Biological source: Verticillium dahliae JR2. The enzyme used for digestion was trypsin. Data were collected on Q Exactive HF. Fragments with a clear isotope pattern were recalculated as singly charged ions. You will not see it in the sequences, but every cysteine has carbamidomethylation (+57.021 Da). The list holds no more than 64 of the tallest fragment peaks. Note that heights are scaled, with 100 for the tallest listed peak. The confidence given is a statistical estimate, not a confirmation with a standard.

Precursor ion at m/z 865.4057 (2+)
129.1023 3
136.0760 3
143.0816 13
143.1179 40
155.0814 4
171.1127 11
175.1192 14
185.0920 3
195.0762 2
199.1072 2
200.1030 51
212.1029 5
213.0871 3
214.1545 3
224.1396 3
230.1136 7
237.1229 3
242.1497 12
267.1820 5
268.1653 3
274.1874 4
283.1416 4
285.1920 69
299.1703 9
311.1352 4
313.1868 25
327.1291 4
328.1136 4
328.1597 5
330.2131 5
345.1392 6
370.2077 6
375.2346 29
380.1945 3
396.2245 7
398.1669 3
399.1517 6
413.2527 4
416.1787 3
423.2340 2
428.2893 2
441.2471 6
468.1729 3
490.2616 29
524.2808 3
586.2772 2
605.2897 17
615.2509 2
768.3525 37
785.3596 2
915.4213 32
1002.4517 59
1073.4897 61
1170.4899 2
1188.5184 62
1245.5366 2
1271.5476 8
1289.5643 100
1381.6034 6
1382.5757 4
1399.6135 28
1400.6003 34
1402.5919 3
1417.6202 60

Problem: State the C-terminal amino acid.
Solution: Arginine, symbol R.

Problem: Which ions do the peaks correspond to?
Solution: 175.1192: y1; 274.1874: y2; 375.2346: y3; 490.2616: y4; 605.2897: y5; 768.3525: y6; 915.4213: y7; 1002.4517: y8; 1073.4897: y9; 1188.5184: y10; 1289.5643: y11; 1417.6202: y12; 143.0816: b2; 200.1030: b3; 313.1868: b4; 441.2471: b5; 1271.5476: y11-H2O; 1399.6135: y12-H2O; 1400.6003: y12-NH3; 785.3596: y14-H2O²⁺; 423.2340: b5-H2O; 524.2808: b6-H2O; 285.1920: a4; 413.2527: a5; 143.1179: int. GI-CO; 171.1127: int. GI; 212.1029: int. QT-H2O; 214.1545: int. IQ-CO; 230.1136: int. QT; 242.1497: int. IQ; 299.1703: int. GIQ; 327.1291: int. QTD-H2O; 345.1392: int. QTD; 370.2077: int. AGIQ; 416.1787: int. QTDA; 136.0760: immonium Y

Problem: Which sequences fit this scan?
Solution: AAGIQTDASFYDDTVR [almost certain, 99%]

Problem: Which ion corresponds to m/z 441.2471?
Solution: Ion: b5. m/z: 441.2471. Corresponds to the first 5 residues (AAGIQ), charge 1+.